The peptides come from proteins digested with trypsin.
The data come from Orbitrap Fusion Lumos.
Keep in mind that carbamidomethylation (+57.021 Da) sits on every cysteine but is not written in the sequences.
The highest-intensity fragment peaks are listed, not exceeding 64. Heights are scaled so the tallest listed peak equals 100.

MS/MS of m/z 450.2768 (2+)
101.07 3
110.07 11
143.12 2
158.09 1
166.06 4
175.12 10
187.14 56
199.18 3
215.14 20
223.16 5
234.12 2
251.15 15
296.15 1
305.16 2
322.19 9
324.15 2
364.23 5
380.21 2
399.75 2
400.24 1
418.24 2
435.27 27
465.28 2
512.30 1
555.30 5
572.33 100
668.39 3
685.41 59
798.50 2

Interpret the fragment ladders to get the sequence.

The 2+ precursor at m/z 450.2768 corresponds to a neutral mass of 898.539 Da.

From the C-terminus, the y series, with water plus one proton (19.018) as its origin:
y1 175.12: +156.10 = R
y2 322.19: +147.07 = F
y3 435.27: +113.08 = L/I
y4 572.33: +137.06 = H
y5 685.41: +113.08 = L/I
y6 798.50: +113.09 = L/I
Spacing between the final y ion and MH+: 101.05 = T

Reading from the N-terminal end, the b series starts at a proton (1.007):
b2 215.14: +214.13 = a gap (could be L/I + T, in either order)
b4 465.28: +250.14 = a gap (could be H + L/I, in either order)
Last b ion to MH+ minus water: 416.26 = an unread stretch

Matched to TLIHLFR, 898.539 Da calc. Caveat: nothing in these steps tells L from I.

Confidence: 99%
Ions assigned:
110.07,imm(H)
158.09,y1-NH3
175.12,y1
187.14,a2
215.14,b2
223.16,internal-IH-CO
251.15,internal-IH
305.16,y2-NH3
322.19,y2
364.23,internal-LIH
399.75,y6(2+)
418.24,y3-NH3
435.27,y3
465.28,b4
555.30,y4-NH3
572.33,y4
668.39,y5-NH3
685.41,y5
798.50,y6